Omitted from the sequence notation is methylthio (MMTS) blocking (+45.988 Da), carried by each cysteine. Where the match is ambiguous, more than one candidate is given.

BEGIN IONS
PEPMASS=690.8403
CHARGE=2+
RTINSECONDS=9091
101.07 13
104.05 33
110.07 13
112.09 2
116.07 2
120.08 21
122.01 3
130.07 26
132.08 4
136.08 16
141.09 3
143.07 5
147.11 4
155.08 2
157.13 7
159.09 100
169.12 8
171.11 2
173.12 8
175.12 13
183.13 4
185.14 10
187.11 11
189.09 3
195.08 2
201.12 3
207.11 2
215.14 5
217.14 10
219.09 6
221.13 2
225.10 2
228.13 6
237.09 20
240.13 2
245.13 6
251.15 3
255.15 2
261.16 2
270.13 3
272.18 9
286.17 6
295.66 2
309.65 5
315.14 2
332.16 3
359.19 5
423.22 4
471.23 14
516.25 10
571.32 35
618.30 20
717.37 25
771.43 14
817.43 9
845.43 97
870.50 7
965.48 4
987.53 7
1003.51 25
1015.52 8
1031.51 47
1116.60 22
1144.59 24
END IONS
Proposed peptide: RAQDFVQWLMS
Match confidence: confident, 99%
Molecular formula: C62H93N17O17S | Calculated monoisotopic mass: 1379.6656 Da | Precursor error: +0.3 ppm | Matched intensity: 66% | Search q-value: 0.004 | Observed mass: 1379.666 Da | Peptide ends: one end was not made by the enzyme | Order not fixed by the main ion series: R1-D4, M10-S11
Peaks accounted for:
159.09: immonium W
845.43: b7
1031.51: b8
104.05: immonium M
1003.51: a8
717.37: b6
1144.59: b9
1116.60: a9
120.08: immonium F
237.09: y2
618.30: b5
471.23: b4
101.07: immonium Q
516.25: b8(2+)
217.14: internal-LM-CO
817.43: a7
228.13: internal-VQ
245.13: internal-LM
309.65: b5(2+)
359.19: b6(2+)
423.22: b7(2+)
332.16: y3-H2O
112.09: immonium R-NH3

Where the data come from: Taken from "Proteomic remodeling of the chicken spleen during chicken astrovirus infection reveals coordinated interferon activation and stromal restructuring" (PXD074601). Taxon: Gallus gallus. The study asks how chicken astrovirus infection, linked to white chick syndrome, changes the spleen proteome. Twenty-one-day-old specific-pathogen-free White Leghorn chickens were orally infected with the virus or given PBS, and spleens taken 4 days later were compared by label-free quantitative proteomics and integrated with earlier RNA-seq data. Experimental condition: strain: specific-pathogen-free White Leghorn; material: spleen; time: 4 days post-infection. Enzymatic digestion was performed using trypsin. The instrument was Q Exactive.